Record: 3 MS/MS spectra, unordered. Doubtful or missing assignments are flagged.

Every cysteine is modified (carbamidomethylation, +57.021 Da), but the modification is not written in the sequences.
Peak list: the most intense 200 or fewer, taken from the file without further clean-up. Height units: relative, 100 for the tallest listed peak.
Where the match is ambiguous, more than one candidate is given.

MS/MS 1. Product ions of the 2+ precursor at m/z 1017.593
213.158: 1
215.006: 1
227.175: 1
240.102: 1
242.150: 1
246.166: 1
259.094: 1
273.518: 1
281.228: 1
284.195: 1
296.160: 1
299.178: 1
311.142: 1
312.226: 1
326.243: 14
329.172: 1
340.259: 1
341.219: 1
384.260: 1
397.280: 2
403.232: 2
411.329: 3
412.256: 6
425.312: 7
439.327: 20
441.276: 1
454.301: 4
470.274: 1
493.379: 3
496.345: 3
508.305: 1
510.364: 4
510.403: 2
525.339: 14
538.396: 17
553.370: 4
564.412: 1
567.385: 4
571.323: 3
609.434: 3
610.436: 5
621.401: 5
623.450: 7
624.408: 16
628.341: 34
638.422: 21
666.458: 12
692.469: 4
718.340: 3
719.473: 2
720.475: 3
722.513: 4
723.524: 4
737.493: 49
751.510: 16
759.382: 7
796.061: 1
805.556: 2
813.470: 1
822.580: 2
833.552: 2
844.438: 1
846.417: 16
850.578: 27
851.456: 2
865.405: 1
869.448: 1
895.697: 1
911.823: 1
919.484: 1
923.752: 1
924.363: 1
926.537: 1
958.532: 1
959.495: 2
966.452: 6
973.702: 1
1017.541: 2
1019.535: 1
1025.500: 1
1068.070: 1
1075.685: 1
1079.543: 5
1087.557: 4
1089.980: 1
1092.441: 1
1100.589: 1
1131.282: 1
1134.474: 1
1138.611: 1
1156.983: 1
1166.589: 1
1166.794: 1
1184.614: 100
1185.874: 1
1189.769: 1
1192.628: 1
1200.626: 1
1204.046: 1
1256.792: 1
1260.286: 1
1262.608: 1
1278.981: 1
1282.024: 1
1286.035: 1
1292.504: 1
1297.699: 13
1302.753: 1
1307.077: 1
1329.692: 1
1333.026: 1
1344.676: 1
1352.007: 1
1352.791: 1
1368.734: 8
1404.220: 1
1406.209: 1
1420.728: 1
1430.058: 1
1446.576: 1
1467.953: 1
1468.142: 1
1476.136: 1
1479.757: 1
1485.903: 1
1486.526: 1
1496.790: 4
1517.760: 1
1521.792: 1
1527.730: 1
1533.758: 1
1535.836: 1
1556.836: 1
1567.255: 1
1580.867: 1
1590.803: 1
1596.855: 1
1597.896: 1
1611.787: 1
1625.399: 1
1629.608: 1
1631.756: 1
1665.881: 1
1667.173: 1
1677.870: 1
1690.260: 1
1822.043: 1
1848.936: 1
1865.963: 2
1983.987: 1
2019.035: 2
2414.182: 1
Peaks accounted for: {"213.158": "b2+", "326.243": "b3+", "397.280": "b4+", "454.301": "b5+", "571.323": "y5+", "628.341": "y6+", "1580.867": "y14+"}
Interpretation: VLLAGRTPRPFTPGLADPR - 0.55
Observed mass: 2033.171 Da

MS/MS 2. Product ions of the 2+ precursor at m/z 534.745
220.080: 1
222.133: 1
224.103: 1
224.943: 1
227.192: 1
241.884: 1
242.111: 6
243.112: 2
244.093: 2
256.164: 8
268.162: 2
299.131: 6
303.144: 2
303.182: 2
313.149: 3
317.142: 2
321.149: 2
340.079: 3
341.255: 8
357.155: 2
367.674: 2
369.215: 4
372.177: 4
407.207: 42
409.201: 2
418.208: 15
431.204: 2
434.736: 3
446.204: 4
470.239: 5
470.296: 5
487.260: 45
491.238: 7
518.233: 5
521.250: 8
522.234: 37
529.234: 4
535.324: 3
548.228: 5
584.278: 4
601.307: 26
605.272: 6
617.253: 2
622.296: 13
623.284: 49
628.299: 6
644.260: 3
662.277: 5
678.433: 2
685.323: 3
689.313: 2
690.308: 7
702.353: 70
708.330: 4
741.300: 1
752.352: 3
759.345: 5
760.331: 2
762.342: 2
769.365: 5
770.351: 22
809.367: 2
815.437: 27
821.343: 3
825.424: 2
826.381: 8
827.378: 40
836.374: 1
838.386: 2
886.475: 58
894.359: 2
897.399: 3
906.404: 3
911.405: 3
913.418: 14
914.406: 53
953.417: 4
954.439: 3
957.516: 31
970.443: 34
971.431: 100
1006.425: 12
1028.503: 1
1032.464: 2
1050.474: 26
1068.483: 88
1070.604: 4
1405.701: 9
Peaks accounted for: none
Interpretation: unassigned
Observed mass: 1067.475 Da

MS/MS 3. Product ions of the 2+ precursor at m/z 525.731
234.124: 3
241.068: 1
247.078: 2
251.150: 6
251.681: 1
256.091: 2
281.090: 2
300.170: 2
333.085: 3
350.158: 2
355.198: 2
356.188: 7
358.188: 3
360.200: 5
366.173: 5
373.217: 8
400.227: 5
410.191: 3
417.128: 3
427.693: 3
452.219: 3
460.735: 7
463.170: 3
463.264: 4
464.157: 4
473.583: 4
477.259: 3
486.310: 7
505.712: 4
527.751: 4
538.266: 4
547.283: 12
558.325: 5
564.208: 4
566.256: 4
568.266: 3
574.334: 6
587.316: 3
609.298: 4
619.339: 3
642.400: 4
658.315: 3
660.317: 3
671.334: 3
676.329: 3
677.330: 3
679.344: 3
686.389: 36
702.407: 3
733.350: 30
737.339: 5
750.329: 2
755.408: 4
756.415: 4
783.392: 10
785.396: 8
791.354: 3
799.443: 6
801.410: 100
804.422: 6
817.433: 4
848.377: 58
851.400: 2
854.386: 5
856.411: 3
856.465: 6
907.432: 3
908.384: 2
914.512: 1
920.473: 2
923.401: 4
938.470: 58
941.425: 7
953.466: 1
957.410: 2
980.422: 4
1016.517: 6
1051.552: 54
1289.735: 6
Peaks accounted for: none
Interpretation: none found
Observed mass: 1049.447 Da

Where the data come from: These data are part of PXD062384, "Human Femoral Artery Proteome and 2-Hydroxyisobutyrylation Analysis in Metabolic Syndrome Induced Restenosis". The specimen is from Homo sapiens. Enzyme: trypsin. Acquisition instrument: timsTOF Pro. These are deconvoluted peaks, so an ion of higher charge, the precursor included, can appear at its 1+ m/z.